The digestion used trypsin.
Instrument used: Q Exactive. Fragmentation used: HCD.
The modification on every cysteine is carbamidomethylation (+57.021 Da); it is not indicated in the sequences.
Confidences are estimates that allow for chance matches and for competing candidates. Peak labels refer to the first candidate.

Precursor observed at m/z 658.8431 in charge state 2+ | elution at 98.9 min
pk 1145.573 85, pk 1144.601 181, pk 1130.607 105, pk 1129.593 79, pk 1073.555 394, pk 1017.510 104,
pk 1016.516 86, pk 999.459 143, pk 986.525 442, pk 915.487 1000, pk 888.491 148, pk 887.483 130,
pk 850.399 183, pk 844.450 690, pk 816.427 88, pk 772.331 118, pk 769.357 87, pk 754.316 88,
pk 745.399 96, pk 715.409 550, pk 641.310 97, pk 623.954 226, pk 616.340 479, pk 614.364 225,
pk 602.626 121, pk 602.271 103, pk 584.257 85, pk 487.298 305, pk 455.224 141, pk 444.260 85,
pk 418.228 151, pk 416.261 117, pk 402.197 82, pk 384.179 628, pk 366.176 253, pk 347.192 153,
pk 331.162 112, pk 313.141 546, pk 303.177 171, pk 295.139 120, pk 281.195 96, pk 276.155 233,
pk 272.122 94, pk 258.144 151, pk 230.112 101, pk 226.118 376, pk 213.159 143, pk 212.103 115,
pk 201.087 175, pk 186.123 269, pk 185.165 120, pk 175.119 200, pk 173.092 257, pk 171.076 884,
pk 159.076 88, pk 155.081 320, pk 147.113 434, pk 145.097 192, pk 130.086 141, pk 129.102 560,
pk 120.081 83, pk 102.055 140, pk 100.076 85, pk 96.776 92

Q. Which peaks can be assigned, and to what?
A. 175.119 (y1), 303.177 (y2), 416.261 (y3), 487.298 (y4), 616.340 (y5), 715.409 (y6), 844.450 (y7), 915.487 (y8), 986.525 (y9), 1073.555 (y10), 1144.601 (y11), 173.092 (b2), 331.162 (b4), 402.197 (b5), 602.271 (b7), 155.081 (b2-H2O), 226.118 (b3-H2O), 455.224 (b6-H2O), 145.097 (a2), 159.076 (int(AS)), 201.087 (int(AE)), 212.103 (int(ASA-H2O)), 230.112 (int(ASA)), 272.122 (int(AAE)), 102.055 (E immonium)

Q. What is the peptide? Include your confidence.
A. ATASAAEVEAIQR - confident, 99%

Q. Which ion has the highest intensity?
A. The peak at m/z 915.487 is y8: the last 8 residues (AEVEAIQR), charge 1+.

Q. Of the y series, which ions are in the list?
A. y1, y2, y3, y4, y5, y6, y7, y8, y9, y10 and y11.

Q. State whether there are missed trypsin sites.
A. It has none.

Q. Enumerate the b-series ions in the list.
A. b2, b4, b5 and b7.